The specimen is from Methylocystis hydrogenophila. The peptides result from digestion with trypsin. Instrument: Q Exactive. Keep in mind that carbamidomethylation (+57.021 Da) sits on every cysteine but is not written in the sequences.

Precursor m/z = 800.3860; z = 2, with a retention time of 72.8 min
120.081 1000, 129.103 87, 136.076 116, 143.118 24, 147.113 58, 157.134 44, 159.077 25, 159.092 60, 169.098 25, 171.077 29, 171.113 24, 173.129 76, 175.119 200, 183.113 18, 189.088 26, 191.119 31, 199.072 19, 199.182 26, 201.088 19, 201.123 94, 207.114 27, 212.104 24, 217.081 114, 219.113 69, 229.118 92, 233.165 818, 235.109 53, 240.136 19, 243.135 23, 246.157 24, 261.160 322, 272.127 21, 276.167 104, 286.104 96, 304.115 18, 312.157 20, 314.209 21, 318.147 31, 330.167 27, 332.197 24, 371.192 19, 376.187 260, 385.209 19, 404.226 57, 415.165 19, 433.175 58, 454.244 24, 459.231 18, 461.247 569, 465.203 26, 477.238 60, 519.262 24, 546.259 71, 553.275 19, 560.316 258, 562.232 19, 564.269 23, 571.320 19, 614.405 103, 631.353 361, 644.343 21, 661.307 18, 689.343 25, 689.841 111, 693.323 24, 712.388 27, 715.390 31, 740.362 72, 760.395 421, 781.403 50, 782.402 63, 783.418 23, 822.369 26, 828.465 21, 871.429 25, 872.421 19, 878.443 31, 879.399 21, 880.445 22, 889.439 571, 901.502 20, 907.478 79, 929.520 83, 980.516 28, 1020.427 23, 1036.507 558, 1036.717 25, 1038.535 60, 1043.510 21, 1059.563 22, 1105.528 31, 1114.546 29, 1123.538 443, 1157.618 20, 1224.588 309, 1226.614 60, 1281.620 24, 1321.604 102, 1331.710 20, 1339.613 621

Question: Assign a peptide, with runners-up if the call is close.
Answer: FLDTSFEEAVGQTR - secure

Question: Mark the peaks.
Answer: Imm-F (120.081), AV-CO internal (143.118), TS-H2O internal (171.077), AV internal (171.113), y1 (175.119), TS internal (189.088), DT-H2O internal (199.072), EA internal (201.088), LD-CO internal (201.123), SF-CO internal (207.114), DT internal (217.081), LD internal (229.118), a2 (233.165), SF internal (235.109), b2 (261.160), y2 (276.167), DTS-H2O internal (286.104), DTS internal (304.115), LDT-H2O internal (312.157), LDT internal (330.167), b3 (376.187), y3 (404.226), y4 (461.247), b4 (477.238), b5-H2O (546.259), y5 (560.316), b5 (564.269), y6 (631.353), y12-H2O²⁺ (661.307), b6-H2O (693.323), y7 (760.395), b7-H2O (822.369), y8-H2O (871.429), y8 (889.439), y9 (1036.507), y10-H2O (1105.528), y10 (1123.538), y11 (1224.588), y12-H2O (1321.604), y12 (1339.613)